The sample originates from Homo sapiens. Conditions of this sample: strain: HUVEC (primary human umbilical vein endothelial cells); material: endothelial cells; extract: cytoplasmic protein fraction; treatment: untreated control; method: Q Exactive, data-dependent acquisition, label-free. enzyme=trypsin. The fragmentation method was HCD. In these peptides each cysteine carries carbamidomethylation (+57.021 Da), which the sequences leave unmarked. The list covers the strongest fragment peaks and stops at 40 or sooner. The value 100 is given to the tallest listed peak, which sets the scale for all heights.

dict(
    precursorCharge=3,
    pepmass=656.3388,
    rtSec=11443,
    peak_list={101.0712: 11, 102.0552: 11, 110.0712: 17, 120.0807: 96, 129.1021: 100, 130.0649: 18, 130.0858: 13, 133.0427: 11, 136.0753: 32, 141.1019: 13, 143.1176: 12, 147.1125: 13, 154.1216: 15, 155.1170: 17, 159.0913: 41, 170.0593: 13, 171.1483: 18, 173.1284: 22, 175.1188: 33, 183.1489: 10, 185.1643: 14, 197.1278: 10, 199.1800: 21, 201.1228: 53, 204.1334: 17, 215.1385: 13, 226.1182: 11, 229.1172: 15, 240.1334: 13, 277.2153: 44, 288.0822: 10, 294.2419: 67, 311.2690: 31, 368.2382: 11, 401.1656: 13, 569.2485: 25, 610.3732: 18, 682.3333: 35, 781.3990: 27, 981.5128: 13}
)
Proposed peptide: QKQLAAWCSLVLSFCR
Assignment confidence: highly likely, 90%
PTMs: only the fixed ones
Chemical formula: C87H139N25O23S2
Error: +1.5 ppm
Bond coverage: 5 of 15
Protein: Vacuolar protein-sorting-associated protein 25 (VPS25, Q9BRG1)
Order not shown by the fragments: Q1-C8, S9-L10, S13-C15
Annotated peaks:
175.1188  y1
569.2485  y4
682.3333  y5
781.3990  y6
981.5128  y8
240.1334  b2-NH3
120.0807  b2-H2O²⁺
101.0712  a1
133.0427  C(cam) immonium
159.0913  W immonium